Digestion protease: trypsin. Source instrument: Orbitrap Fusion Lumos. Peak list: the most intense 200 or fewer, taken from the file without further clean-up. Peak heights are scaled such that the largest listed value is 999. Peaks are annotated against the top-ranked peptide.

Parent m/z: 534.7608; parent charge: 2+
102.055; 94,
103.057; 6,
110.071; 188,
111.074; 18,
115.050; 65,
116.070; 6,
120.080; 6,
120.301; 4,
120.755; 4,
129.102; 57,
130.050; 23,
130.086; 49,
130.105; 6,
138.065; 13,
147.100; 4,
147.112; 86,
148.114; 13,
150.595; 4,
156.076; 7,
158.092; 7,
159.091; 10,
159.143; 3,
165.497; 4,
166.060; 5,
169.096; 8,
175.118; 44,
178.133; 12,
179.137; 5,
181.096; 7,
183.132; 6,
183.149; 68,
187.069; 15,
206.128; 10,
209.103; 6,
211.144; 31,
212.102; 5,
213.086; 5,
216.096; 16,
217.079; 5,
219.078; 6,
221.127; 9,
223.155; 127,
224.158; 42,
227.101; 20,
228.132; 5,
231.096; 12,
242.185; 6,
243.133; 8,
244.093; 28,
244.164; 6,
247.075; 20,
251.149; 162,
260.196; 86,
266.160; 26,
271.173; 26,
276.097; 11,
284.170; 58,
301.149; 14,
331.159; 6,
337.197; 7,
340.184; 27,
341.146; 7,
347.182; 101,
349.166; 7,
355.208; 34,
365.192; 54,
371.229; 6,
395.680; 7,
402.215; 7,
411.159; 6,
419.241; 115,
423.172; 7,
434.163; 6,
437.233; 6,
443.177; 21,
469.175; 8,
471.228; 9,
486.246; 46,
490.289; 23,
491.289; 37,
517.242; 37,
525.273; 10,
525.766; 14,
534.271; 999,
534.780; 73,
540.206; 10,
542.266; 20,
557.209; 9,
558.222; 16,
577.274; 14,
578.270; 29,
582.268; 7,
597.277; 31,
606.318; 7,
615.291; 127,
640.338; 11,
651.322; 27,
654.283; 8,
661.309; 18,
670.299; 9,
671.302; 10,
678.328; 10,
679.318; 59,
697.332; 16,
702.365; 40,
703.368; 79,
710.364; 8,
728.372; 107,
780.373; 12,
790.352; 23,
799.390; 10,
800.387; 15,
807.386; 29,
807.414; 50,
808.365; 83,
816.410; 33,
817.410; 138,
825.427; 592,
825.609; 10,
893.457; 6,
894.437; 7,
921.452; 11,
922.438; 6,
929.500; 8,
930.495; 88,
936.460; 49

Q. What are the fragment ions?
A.
- y1 +K, 147.112
- y2 +H, 284.170
- y3 +A, 355.208
- y4 +M, 486.246
- y5 +E, 615.291
- y6 +L, 728.372
- y7 +P, 825.427
- b2 +GG, 115.050
- b3 +E, 244.093
- b4 +P, 341.146
- y1-18, 129.102
- y1-17, 130.086
- y2-18, 266.160
- y3-18, 337.197
- y5-18, 597.277
- y6-18, 710.364
- y7-18, 807.414
- y8-18, 936.460
- a3, 216.096
- internal PL-28, 183.149
- internal GE, 187.069
- internal AH, 209.103
- internal PL, 211.144
- internal EP, 227.101
- internal LE, 243.133
- internal EPL, 340.184
- internal PLEM, 471.228
- internal PLEMA, 542.266
- internal PLEMAH, 679.318
- E immonium, 102.055
- H immonium, 110.071
- E immonium+i, 103.057
- H immonium+i, 111.074
- y1-18+i, 130.105
- y1+i, 148.114

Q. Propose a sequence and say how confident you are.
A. GGEPLEMAHK
Posterior probability: 0.99

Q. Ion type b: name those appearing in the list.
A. b2, b3 and b4.